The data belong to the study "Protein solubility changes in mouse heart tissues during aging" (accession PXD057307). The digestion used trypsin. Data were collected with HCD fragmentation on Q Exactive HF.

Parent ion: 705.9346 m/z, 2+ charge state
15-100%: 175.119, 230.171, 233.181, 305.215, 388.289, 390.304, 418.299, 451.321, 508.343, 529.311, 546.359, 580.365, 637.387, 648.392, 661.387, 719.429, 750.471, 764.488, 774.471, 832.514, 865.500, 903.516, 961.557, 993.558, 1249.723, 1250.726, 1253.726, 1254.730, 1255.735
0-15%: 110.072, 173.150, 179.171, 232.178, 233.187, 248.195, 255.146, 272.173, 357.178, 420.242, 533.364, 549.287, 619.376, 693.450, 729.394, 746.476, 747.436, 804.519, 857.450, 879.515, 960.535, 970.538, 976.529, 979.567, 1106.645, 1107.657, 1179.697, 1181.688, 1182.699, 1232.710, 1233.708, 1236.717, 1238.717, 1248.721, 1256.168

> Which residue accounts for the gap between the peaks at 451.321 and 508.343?
Difference 57.022, in line with glycine (G) (residue mass 57.021).

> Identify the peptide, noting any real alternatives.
{"(tmtpro)-LQDIEGK(tmtpro)": "probable, 90%"}

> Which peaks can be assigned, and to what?
451.321 (y1 +K(tmtpro)); 508.343 (y2 +G); 637.387 (y3 +E); 750.471 (y4 +I); 865.500 (y5 +D); 993.558 (y6 +Q); 418.299 (b1 +(tmtpro)-L); 546.359 (b2 +Q); 661.387 (b3 +D); 774.471 (b4 +I); 903.516 (b5 +E); 960.535 (b6 +G); 619.376 (y3-H2O); 976.529 (y6-NH3); 390.304 (a1); 746.476 (a4); 357.178 (internal QDI); 305.215 (whole tag)

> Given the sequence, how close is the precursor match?
The deviation from the calculated m/z of 705.9260 is +12.1 ppm.

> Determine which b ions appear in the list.
b1, b2, b3, b4, b5 and b6.

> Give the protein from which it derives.
Cytochrome P450 20A1 (Cyp20a1, Q8BKE6), residues 346 to 352.

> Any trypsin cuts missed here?
Zero.